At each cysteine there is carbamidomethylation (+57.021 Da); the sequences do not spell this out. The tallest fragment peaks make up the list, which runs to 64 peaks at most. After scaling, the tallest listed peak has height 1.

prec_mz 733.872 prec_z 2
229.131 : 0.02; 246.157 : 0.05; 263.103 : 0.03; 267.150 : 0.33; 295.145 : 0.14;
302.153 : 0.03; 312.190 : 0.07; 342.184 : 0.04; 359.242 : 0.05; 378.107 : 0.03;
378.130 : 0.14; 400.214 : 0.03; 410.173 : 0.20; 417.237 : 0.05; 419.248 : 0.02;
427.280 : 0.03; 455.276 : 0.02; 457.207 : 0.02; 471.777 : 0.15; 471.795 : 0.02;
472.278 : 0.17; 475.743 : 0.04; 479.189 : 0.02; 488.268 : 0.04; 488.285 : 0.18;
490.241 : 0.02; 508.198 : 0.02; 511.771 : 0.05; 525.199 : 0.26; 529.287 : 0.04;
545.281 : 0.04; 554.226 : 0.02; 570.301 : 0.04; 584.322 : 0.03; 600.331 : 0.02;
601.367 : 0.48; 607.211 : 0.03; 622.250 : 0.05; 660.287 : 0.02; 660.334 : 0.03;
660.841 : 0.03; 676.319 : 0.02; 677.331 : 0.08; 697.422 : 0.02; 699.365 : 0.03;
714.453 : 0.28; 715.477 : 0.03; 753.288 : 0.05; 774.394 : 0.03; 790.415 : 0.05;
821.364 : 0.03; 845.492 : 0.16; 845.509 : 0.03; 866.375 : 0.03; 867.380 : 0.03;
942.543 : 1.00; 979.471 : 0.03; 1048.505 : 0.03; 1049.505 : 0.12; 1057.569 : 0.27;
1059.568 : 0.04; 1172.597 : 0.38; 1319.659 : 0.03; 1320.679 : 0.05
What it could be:
  FFDDPMLLELAR, secure, 99%
Calculated mass: 1465.7275 Da | Bonds covered: 10 of 11 | Residues the ladder does not order: A11-R12
Peak identities:
229.131 : 0.02 y2-NH3; 246.157 : 0.05 y2; 263.103 : 0.03 internal FD; 267.150 : 0.33 a2; 295.145 : 0.14 b2;
302.153 : 0.03 unassigned; 312.190 : 0.07 unassigned; 342.184 : 0.04 internal PML; 359.242 : 0.05 y3; 378.107 : 0.03 unassigned;
378.130 : 0.14 internal FDD; 400.214 : 0.03 unassigned; 410.173 : 0.20 b3; 417.237 : 0.05 unassigned; 419.248 : 0.02 unassigned;
427.280 : 0.03 unassigned; 455.276 : 0.02 unassigned; 457.207 : 0.02 unassigned; 471.777 : 0.15 y8^2+; 471.795 : 0.02 unassigned;
472.278 : 0.17 y8^2+ isotope; 475.743 : 0.04 unassigned; 479.189 : 0.02 unassigned; 488.268 : 0.04 unassigned; 488.285 : 0.18 y4;
490.241 : 0.02 unassigned; 508.198 : 0.02 unassigned; 511.771 : 0.05 unassigned; 525.199 : 0.26 b4; 529.287 : 0.04 y9^2+;
545.281 : 0.04 unassigned; 554.226 : 0.02 unassigned; 570.301 : 0.04 unassigned; 584.322 : 0.03 unassigned; 600.331 : 0.02 unassigned;
601.367 : 0.48 y5; 607.211 : 0.03 unassigned; 622.250 : 0.05 b5; 660.287 : 0.02 unassigned; 660.334 : 0.03 y11^2+;
660.841 : 0.03 y11^2+ isotope; 676.319 : 0.02 unassigned; 677.331 : 0.08 unassigned; 697.422 : 0.02 y6-NH3; 699.365 : 0.03 unassigned;
714.453 : 0.28 y6; 715.477 : 0.03 unassigned; 753.288 : 0.05 b6; 774.394 : 0.03 unassigned; 790.415 : 0.05 unassigned;
821.364 : 0.03 unassigned; 845.492 : 0.16 y7; 845.509 : 0.03 unassigned; 866.375 : 0.03 b7; 867.380 : 0.03 b7 isotope;
942.543 : 1.00 y8; 979.471 : 0.03 b8; 1048.505 : 0.03 unassigned; 1049.505 : 0.12 unassigned; 1057.569 : 0.27 y9;
1059.568 : 0.04 unassigned; 1172.597 : 0.38 y10; 1319.659 : 0.03 y11; 1320.679 : 0.05 unassigned

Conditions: Species sampled: Adineta vaga. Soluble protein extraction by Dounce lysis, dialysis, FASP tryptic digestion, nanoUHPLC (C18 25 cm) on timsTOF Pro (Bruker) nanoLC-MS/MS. Recorded for this sample: material: whole animal soluble protein extract. The digestion used trypsin. Mass spectrometer used: timsTOF Pro.